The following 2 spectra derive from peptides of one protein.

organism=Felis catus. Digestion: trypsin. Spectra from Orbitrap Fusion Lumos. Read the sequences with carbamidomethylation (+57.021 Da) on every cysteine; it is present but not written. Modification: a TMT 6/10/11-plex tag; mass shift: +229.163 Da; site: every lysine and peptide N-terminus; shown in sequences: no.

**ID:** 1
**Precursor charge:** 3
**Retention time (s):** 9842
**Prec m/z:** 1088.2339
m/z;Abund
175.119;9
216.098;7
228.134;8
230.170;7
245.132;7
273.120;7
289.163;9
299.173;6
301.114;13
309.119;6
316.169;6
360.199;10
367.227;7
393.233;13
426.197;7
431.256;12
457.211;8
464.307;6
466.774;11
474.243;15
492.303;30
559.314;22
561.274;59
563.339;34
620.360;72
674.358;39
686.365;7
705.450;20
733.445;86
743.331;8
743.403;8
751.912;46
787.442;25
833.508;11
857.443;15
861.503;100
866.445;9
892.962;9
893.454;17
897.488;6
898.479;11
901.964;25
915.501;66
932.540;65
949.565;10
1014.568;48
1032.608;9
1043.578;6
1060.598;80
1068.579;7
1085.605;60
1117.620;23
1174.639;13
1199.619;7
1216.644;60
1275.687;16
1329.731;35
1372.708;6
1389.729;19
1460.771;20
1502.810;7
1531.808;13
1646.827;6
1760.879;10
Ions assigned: 175.119 -> y1+ +R, 289.163 -> y2+ +N, 360.199 -> y3+ +A, 474.243 -> y4+ +N, 561.274 -> y5+ +S, 674.358 -> y6+ +L, 787.442 -> y7+ +L, 915.501 -> y8+ +Q, 1014.568 -> y9+ +V, 1085.605 -> y10+ +A, 1216.644 -> y11+ +M, 1329.731 -> y12+ +L, 1460.771 -> y13+ +M, 1531.808 -> y14+ +A, 1646.827 -> y15+ +D, 1760.879 -> y16+ +N, 393.233 -> b1+ +Y, 492.303 -> b2+ +V, 563.339 -> b3+ +A, 620.360 -> b4+ +G, 733.445 -> b5+ +I, 861.503 -> b6+ +Q, 932.540 -> b7+ +A, 1060.598 -> b8+ +Q, 1117.620 -> b9+ +G, 1174.639 -> b10+ +G, 1275.687 -> b11+ +T, 1389.729 -> b12+ +N, 1502.810 -> b13+ +I, 457.211 -> y4-NH3+, 897.488 -> y8-H2O+, 898.479 -> y8-NH3+, 1068.579 -> y10-NH3+, 1199.619 -> y11-NH3+, 1043.578 -> b8-NH3+, 1372.708 -> b12-NH3+, 464.307 -> a2+, 705.450 -> a5+, 833.508 -> a6+, 1032.608 -> a8+, 216.098 -> int. TN, 228.134 -> int. NI, 245.132 -> int. ML, 273.120 -> int. GTN, 299.173 -> int. GIQ, 301.114 -> int. NDA, 316.169 -> int. AML, 230.170 -> cleaved tag
Peptide candidates:
#1 YVAGIQAQGGTNINDAMLMAVQLLSNANR - secure, 99%

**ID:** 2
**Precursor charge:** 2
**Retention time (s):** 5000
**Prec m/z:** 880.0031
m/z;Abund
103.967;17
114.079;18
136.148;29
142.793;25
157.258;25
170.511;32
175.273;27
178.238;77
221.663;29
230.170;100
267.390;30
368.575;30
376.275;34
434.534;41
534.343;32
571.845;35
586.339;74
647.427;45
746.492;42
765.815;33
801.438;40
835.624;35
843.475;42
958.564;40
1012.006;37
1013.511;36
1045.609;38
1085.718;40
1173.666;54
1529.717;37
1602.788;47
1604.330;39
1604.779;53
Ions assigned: 376.275 -> y1+ +K, 534.343 -> y3+ +SA, 647.427 -> y4+ +L, 746.492 -> y5+ +V, 1045.609 -> y8+ +SPD, 1173.666 -> y9+ +Q, 586.339 -> b3+ +LQD, 1013.511 -> b7+, 230.170 -> cleaved tag
Peptide candidates:
#1 LQDQSPDVLSAK - secure, 99%

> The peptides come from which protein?
Inter-alpha-trypsin inhibitor heavy chain 4 (ITIH4, A0ABI7XZM6).

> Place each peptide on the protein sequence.
YVAGIQAQGGTNINDAMLMAVQLLSNANR (394-422), LQDQSPDVLSAK (551-562).

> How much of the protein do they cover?
41 out of 988 residues (4%).